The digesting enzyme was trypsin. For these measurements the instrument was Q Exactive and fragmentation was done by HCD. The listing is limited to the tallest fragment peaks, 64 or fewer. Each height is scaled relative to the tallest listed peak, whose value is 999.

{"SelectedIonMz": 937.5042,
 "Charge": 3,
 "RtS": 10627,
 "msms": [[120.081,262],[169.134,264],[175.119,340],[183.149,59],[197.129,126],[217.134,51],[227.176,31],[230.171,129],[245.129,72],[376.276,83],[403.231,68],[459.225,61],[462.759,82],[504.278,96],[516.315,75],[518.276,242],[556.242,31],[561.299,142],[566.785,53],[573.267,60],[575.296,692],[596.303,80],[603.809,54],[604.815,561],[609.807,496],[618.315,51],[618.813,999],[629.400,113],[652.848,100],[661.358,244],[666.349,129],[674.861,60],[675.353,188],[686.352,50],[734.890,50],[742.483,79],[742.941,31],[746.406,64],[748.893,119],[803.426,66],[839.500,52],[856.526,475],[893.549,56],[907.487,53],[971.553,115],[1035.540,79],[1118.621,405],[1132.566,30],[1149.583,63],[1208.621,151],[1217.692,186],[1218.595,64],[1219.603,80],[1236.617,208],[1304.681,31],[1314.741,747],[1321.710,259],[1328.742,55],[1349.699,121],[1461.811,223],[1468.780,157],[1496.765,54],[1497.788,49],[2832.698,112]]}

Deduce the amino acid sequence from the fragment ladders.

Precursor m/z = 937.5042, charge = 3+, neutral mass = 2809.491 Da.

Reading from the C-terminal end, the y series starts at water plus a proton (19.018):
y1 175.119: +156.101 = R
y3 403.231: +228.112 = a gap that fits D + L/I, or E + V, or M + P (order open)
y4 516.315: +113.084 = L/I
y5 629.400: +113.085 = L/I
y6 742.483: +113.083 = L/I
y7 856.526: +114.043 = N
y8 971.553: +115.027 = D
y9 1118.621: +147.068 = F
y10 1217.692: +99.071 = V
y11 1314.741: +97.049 = P
y12 1461.811: +147.070 = F
Whole peptide (MH+) minus the last y ion: 1348.69 = residues not identified by this step

b ions: N-terminus first, starting mass one proton (1.007):
b(n) 907.487: +906.480 = residues not identified by this step
b(n) 1035.540: +128.053 = Q
b(n) 1149.583: +114.043 = N
b(n) 1236.617: +87.034 = S
b(n) 1349.699: +113.082 = L/I
b(n) 1496.765: +147.066 = F

That gives (906.480 Da)QNSLFPVFDNLLL(228.112 Da)R; these steps do not settle the rest. Mass does not tell L from I, so L stands for either.

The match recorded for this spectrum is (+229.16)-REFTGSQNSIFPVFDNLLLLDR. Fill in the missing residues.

906.480: (+229.16)-REFTGS, 906.476 by calculation
228.112: LD, 228.111 by calculation
Calculated mass 2809.497 Da; observed 2809.491 Da.

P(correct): 0.99
Fragment annotation:
- imm. F, 120.081
- PV-CO internal, 169.134
- y1, 175.119
- PV internal, 197.129
- FP-CO internal, 217.134
- LL internal, 227.176
- whole tag, 230.171
- FP internal, 245.129
- y3, 403.231
- PVFD internal, 459.225
- y4, 516.315
- b7++, 518.276
- b8-NH3++, 566.785
- PVFDN internal, 573.267
- b8++, 575.296
- b9-H2O++, 609.807
- b9++, 618.813
- y5, 629.400
- b10-H2O++, 666.349
- b10++, 675.353
- PVFDNL internal, 686.352
- y6, 742.483
- b4-NH3, 746.406
- b11++, 748.893
- b5-NH3, 803.426
- y7-NH3, 839.500
- y7, 856.526
- b6, 907.487
- y8, 971.553
- b7, 1035.540
- y9, 1118.621
- b8-NH3, 1132.566
- b8, 1149.583
- a9, 1208.621
- y10, 1217.692
- b9, 1236.617
- y11, 1314.741
- a10, 1321.710
- b10, 1349.699
- y12, 1461.811
- a11, 1468.780
- b11, 1496.765